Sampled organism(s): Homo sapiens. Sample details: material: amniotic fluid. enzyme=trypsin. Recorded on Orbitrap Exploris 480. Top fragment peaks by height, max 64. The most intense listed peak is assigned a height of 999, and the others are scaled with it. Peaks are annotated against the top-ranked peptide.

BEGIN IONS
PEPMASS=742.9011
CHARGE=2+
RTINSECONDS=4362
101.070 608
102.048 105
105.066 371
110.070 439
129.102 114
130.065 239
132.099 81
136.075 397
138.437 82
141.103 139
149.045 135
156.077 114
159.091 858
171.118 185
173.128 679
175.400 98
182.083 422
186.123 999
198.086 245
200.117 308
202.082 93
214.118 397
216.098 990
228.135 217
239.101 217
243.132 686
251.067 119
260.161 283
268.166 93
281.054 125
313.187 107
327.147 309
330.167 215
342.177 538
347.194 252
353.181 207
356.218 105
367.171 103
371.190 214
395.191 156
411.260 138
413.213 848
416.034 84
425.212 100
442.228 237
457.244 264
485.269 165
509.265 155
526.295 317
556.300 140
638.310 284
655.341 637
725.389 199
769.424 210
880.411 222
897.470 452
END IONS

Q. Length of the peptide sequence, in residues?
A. Residues: 13.

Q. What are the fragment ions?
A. 132.099 y1 | 260.161 y2 | 347.194 y3 | 214.118 b2 | 342.177 b3 | 413.213 b4 | 526.295 b5 | 655.341 b6 | 897.470 b8 | 243.132 y2-NH3 | 330.167 y3-NH3 | 457.244 y4-H2O | 509.265 b5-NH3 | 638.310 b6-NH3 | 186.123 a2 | 313.187 int. QAL | 353.181 int. ELQ-H2O | 356.218 int. LEI | 371.190 int. ELQ | 442.228 int. QALE | 101.070 Q immonium

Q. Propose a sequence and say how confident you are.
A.
1. NVQALEIELQSQL - very strong

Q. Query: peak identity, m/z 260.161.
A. The signal at m/z 260.161 is annotated y2: the last 2 residues (QL), charge 1+.

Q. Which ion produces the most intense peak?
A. m/z 186.123 is assigned as a2, that is, the first 2 residues (NV), charge 1+, minus CO.

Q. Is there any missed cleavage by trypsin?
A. Zero.

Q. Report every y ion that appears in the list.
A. y1, y2 and y3.